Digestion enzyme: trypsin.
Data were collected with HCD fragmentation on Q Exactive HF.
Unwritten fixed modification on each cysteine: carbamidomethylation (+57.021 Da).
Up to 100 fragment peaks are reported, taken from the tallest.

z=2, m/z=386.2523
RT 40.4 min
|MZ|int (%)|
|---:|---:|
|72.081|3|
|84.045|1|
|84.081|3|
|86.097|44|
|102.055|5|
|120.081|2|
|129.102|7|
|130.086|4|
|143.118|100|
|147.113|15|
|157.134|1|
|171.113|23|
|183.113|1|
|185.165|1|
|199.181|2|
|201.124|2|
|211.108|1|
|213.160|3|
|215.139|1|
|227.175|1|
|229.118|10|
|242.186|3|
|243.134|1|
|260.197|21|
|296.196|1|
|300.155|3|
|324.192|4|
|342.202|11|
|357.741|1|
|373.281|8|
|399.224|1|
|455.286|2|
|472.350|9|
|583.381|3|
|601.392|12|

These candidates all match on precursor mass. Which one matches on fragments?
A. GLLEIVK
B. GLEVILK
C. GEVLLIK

Answer: B
Tally of matched b and y ions: 4 for A, 9 for B and 5 for C.

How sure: 99%
Ion assignments:
ion	m/z
a2	143.12
L/I immonium	86.10
b2	171.11
y2	260.20
y1	147.11
y5	601.39
LEV internal	342.20
EV internal	229.12
y4	472.35
y3	373.28
y1-H2O	129.10
E immonium	102.06
y1-NH3	130.09
LEV-H2O internal	324.19
b3	300.16
K-NH3 immonium	84.08
y5-H2O	583.38
VI internal	213.16
y2-H2O	242.19
V immonium	72.08
EV-CO internal	201.12
IL-CO internal	199.18
LEVI internal	455.29
LE internal	243.13
LE-CO internal	215.14
VI-CO internal	185.17
IL internal	227.18
b4	399.22
E-H2O immonium	84.05
EV-H2O internal	211.11
y6^2	357.74